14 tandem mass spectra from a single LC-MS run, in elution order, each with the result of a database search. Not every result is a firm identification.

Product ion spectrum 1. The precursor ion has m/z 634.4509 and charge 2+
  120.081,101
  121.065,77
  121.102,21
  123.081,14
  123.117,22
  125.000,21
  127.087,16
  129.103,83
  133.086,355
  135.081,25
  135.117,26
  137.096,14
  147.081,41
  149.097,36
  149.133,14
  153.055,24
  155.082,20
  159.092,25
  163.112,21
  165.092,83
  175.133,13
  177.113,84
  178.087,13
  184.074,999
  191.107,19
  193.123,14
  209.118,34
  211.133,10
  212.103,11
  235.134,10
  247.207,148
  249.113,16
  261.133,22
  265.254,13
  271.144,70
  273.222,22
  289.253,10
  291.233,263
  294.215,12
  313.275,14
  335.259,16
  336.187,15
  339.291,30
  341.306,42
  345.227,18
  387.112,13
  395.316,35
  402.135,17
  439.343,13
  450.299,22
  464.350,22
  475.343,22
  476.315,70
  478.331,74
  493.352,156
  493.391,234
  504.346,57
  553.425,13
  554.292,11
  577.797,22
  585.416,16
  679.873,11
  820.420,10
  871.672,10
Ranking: none found

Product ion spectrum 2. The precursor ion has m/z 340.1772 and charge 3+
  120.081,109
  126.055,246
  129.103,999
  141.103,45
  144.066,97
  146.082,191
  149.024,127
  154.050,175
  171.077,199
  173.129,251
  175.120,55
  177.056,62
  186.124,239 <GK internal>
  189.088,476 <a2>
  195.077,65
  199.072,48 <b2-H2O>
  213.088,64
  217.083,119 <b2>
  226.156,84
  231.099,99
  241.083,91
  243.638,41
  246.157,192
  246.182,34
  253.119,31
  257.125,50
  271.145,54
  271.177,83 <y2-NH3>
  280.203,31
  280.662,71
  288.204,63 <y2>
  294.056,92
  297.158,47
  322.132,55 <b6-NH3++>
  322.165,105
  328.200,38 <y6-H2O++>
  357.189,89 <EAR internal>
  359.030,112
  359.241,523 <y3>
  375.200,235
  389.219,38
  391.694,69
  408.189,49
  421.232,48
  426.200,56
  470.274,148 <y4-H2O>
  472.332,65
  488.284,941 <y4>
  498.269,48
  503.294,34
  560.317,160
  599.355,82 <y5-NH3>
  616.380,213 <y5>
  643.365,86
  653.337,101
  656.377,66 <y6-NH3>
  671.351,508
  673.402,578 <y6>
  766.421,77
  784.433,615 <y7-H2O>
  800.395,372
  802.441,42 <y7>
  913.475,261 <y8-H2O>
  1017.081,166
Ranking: {"SEEGKEARL": 0.99}
Elemental formula: C41H71N13O17 | Calculated monoisotopic mass: 1017.5091 Da | Protein match: Protein PML (PML, P29590) | Residues: 493-501 | Protein's organism: Homo sapiens

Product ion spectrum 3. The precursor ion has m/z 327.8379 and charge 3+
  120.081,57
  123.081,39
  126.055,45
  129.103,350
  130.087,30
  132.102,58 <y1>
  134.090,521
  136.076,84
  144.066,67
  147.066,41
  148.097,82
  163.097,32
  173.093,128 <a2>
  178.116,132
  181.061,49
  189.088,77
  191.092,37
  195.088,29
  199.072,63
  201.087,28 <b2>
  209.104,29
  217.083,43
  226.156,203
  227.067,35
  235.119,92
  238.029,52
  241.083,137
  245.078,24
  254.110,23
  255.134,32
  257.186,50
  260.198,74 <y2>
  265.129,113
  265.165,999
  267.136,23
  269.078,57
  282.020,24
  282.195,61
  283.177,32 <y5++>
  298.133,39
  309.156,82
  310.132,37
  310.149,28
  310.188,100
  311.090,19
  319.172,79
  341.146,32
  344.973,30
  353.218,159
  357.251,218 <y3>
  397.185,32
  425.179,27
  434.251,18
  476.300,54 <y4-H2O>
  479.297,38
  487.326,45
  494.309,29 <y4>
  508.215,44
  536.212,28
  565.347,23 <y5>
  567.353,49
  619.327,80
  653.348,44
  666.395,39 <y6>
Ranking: {"AEDTAHPKL": 0.90}
Elemental formula: C42H68N12O15 | Calculated monoisotopic mass: 980.4927 Da | Protein match: E3 ubiquitin-protein ligase TRIM4 (TRIM4, Q9C037) | Residues: 312-320 | Protein's organism: Homo sapiens

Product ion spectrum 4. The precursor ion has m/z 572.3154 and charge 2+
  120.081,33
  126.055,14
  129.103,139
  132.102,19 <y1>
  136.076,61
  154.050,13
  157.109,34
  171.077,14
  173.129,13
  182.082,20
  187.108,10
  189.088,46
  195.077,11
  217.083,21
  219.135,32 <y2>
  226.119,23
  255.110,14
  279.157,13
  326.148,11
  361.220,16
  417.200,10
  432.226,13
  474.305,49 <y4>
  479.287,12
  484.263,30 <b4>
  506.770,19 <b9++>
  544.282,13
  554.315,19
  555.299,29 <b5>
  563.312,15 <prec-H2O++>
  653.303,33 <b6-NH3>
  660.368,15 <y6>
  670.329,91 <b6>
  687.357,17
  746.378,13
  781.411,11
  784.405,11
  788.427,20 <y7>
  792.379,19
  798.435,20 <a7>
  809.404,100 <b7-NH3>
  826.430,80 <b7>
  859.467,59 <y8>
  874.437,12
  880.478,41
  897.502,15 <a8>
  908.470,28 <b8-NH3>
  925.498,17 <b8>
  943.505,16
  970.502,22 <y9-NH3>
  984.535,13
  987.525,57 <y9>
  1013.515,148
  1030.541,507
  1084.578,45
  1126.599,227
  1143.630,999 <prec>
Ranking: {"RQAQADRVSL": 0.99}
Elemental formula: C46H82N18O16 | Calculated monoisotopic mass: 1142.6156 Da | Protein match: HLA class I histocompatibility antigen, C alpha chain (HLA-C, P10321) | Residues: 93-102 | Protein's organism: Homo sapiens

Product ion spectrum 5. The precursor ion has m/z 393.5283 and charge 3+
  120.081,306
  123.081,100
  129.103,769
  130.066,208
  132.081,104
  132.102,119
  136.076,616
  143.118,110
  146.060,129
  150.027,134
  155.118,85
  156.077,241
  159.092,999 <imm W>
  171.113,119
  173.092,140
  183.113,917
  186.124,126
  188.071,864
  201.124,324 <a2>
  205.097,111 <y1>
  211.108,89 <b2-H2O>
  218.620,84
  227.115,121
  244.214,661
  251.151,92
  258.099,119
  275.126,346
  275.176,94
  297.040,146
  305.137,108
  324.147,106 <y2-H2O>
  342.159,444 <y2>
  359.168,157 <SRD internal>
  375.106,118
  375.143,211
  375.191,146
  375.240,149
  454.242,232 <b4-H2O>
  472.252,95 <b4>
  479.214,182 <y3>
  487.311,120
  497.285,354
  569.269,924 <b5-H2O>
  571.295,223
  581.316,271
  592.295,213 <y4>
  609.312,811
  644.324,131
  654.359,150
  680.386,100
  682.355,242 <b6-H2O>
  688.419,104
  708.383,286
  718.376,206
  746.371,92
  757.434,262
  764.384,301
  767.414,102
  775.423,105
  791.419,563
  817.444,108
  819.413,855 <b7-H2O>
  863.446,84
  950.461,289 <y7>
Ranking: {"EVSRDLHHW": 0.99}
Elemental formula: C52H75N17O15 | Calculated monoisotopic mass: 1177.5629 Da | Protein match: WD repeat-containing protein 81 (WDR81, Q562E7) | Residues: 536-544 | Protein's organism: Homo sapiens

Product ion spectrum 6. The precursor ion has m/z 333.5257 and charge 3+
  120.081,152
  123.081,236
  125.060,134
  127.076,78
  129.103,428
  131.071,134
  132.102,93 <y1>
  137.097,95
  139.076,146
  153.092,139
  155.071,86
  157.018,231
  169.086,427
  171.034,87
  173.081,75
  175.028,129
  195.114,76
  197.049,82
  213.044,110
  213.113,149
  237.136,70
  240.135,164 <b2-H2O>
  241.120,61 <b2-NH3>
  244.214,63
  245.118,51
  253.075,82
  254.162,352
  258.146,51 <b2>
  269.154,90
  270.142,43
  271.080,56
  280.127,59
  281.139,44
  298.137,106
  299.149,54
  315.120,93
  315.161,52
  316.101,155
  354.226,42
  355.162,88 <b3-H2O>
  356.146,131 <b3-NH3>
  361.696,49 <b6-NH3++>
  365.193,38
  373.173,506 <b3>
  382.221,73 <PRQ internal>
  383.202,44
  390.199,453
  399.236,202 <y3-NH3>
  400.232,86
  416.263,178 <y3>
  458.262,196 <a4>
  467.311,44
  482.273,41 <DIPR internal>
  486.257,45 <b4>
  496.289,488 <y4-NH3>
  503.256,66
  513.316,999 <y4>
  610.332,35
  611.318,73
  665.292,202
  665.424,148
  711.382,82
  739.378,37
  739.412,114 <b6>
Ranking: {"KEDIPRQL": 0.99}
Elemental formula: C43H75N13O14 | Calculated monoisotopic mass: 997.5556 Da | Protein match: Translocating chain-associated membrane protein 1 (TRAM1, Q15629) | Residues: 190-197 | Protein's organism: Homo sapiens

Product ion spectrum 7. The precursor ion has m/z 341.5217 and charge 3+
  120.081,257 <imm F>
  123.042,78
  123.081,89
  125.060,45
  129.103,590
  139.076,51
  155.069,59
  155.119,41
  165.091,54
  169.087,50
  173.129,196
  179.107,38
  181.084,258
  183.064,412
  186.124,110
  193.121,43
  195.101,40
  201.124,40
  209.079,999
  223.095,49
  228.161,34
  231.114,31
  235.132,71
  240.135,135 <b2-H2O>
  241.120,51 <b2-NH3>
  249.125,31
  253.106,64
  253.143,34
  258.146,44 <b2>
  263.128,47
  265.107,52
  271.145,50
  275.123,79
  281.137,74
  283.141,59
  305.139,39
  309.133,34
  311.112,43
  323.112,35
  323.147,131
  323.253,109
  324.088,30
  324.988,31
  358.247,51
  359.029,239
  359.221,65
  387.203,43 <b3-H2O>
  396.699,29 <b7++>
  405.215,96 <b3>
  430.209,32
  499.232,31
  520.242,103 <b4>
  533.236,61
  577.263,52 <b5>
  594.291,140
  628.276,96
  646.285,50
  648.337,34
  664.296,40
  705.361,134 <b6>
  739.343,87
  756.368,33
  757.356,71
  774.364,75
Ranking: {"KEFDGKSLV": 0.99}
Elemental formula: C46H75N11O15 | Calculated monoisotopic mass: 1021.5444 Da

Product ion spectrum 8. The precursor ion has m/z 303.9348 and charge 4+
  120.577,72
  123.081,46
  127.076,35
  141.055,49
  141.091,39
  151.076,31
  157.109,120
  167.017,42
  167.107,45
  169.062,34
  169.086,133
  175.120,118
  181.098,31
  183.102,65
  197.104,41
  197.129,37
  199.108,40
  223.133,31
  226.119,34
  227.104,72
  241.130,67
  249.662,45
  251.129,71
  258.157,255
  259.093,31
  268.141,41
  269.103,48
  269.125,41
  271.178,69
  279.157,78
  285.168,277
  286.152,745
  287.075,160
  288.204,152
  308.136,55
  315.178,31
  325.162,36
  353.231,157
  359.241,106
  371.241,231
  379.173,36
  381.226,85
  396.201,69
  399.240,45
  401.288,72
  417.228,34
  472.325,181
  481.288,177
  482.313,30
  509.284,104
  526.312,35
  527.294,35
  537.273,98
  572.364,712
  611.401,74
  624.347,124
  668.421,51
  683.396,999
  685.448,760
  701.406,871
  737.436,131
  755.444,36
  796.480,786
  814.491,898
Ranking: no peptide assigned

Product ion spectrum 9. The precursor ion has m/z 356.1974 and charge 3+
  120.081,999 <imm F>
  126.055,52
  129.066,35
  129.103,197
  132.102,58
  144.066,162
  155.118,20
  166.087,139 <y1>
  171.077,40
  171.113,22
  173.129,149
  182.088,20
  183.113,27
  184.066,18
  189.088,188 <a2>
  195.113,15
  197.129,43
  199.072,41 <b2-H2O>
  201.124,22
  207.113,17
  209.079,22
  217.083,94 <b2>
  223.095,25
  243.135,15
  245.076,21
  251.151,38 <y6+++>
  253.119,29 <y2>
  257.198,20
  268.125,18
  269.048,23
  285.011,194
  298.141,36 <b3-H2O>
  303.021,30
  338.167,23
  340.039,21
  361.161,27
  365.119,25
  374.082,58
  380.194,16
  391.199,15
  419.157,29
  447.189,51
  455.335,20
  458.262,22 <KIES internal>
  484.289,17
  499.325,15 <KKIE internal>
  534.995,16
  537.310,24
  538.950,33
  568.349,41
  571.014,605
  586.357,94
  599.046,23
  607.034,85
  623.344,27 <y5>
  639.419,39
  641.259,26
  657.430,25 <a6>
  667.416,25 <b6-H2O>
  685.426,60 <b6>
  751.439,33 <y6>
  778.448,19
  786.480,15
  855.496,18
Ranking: {"DTVKKIESF": 0.99}
Elemental formula: C48H79N11O16 | Calculated monoisotopic mass: 1065.5706 Da | Protein match: E3 SUMO-protein ligase RanBP2 (RANBP2, P49792) | Residues: 3197-3205 | Protein's organism: Homo sapiens

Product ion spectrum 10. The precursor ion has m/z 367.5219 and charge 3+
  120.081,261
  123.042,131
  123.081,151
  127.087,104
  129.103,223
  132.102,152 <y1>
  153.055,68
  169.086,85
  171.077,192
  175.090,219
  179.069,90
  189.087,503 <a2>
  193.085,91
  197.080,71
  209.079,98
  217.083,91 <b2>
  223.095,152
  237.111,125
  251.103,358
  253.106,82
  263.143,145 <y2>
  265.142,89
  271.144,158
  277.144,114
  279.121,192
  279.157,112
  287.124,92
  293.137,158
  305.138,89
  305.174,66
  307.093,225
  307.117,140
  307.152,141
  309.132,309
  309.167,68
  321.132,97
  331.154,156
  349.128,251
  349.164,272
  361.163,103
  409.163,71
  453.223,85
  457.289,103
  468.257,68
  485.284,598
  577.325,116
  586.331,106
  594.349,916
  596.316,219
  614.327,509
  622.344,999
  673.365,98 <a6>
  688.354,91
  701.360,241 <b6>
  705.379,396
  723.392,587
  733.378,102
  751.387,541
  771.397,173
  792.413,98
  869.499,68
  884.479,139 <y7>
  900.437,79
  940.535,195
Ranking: {"SESRIQHML": 0.90}
Elemental formula: C45H77N15O15S | Calculated monoisotopic mass: 1099.5444 Da | Protein match: Suppressor of fused homolog (SUFU, Q9UMX1) | Residues: 170-178 | Protein's organism: Homo sapiens

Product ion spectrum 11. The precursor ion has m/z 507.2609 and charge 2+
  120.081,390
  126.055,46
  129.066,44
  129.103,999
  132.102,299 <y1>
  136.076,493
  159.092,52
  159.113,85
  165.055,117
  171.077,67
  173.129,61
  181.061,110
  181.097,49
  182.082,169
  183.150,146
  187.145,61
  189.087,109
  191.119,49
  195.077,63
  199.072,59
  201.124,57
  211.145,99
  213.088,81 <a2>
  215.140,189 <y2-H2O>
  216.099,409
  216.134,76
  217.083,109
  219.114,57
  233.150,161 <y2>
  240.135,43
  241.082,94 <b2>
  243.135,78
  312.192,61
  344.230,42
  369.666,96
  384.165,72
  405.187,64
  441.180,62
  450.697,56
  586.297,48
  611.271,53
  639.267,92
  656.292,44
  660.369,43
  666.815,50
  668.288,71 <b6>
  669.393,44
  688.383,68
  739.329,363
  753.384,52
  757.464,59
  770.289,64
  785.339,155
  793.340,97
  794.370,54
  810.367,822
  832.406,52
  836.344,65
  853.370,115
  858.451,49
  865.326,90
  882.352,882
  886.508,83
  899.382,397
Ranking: {"[-17.0265]-QEDSKPITL": 0.55, "DPDDPKITI": 0.35}

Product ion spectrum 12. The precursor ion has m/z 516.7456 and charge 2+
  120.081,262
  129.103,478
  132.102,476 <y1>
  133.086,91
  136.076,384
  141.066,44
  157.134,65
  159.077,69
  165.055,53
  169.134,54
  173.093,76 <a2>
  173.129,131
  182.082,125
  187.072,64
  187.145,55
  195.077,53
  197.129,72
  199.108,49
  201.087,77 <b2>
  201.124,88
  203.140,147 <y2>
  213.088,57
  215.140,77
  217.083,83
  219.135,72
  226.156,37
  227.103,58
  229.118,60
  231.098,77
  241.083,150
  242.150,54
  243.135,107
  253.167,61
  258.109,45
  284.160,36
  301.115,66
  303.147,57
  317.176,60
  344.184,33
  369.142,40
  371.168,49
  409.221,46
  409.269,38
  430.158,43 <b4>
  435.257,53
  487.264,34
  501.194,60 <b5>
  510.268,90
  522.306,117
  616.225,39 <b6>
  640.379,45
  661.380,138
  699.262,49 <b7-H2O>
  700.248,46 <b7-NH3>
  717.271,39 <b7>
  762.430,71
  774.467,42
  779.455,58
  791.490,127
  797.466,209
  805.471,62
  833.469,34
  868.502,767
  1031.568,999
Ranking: {"AEDNADTLAL": 0.90}
Elemental formula: C42H69N11O19 | Calculated monoisotopic mass: 1031.4771 Da | Protein match: Proliferating cell nuclear antigen (PCNA, P12004) | Residues: 92-101 | Protein's organism: Homo sapiens

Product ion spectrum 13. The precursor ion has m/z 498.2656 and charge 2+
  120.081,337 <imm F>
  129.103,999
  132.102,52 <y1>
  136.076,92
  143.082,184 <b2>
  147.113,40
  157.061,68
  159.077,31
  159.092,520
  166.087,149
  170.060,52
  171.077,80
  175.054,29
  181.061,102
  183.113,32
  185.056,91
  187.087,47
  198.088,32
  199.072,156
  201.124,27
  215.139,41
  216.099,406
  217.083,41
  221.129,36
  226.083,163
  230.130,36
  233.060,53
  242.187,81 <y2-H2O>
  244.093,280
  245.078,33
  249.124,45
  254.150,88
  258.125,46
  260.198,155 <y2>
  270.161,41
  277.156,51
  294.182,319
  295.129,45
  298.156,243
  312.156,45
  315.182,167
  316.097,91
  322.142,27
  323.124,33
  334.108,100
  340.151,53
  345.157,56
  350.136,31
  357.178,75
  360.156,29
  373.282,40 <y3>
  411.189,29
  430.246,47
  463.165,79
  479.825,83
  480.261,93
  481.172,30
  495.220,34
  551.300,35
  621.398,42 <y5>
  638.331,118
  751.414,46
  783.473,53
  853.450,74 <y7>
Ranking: {"AACETFLKL": 0.90}
Elemental formula: C45H74N10O13S | Calculated monoisotopic mass: 994.5158 Da | Protein match: Alpha-ketoglutarate-dependent dioxygenase FTO (FTO, Q9C0B1) | Residues: 134-142 | Protein's organism: Homo sapiens
Another precursor seems to contribute: NELSAWKF (2+, m/z 497.75): 166.09 (y1); 244.09 (b2); 294.18 (y2); 357.18 (b3); 480.26 (y3); 551.30 (y4); 638.33 (y5); 751.41 (y6)

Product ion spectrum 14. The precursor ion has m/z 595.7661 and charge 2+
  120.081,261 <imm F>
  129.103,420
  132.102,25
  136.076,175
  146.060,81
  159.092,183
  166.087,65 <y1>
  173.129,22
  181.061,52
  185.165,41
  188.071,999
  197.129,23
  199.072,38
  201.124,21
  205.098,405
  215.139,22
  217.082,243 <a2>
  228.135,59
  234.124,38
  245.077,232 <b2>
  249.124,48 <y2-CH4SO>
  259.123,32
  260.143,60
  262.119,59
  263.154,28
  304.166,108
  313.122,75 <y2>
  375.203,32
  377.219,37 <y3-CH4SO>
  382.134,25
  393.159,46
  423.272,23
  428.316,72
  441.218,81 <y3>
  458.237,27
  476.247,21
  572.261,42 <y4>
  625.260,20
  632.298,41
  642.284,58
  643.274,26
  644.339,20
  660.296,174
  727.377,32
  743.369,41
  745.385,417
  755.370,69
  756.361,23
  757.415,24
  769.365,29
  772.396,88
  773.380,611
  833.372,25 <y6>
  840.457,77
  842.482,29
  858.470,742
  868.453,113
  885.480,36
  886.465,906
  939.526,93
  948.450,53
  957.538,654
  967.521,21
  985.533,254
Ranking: {"DEINFMKM[+15.9949]F": 0.90}
Elemental formula: C53H79N11O16S2 | Calculated monoisotopic mass: 1189.5148 Da | Protein match: Keratin, type II cytoskeletal 5 (KRT5, P13647) | Residues: 298-306 | Protein's organism: Homo sapiens

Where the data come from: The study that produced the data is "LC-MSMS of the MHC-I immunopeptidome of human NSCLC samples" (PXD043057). The material is from Homo sapiens. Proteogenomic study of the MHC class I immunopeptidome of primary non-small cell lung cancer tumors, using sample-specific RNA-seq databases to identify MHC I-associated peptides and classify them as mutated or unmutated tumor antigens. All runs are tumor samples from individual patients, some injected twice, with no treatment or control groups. Conditions of this sample: material: lung tumor tissue; clinical group: non-small cell lung carcinoma; extract: MHC class I immunoprecipitation (W6/32), eluted peptides. No enzymatic digestion preceded the measurement of these peptides. The instrument in this experiment was orbitrap.